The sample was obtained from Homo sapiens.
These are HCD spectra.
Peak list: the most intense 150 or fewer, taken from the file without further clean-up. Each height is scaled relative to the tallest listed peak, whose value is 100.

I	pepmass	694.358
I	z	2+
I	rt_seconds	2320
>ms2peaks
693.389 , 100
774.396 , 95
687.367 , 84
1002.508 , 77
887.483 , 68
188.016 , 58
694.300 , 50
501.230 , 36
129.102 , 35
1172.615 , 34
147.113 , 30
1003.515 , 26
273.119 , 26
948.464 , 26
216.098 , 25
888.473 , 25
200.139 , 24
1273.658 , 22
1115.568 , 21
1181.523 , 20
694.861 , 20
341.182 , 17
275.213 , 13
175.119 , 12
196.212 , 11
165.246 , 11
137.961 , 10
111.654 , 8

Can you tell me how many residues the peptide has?
A total of 13 residues.

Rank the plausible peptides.
TNGLDLSPADEKK (prob. 0.99)

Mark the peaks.
y1 at 147.113, y6 at 687.367, y7 at 774.396, y8 at 887.483, y9 at 1002.508, y11 at 1172.615, b2 at 216.098, b3 at 273.119, b5 at 501.230, y1-H2O at 129.102, y9 isotope at 1003.515

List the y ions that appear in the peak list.
y1, y6, y7, y8, y9 and y11.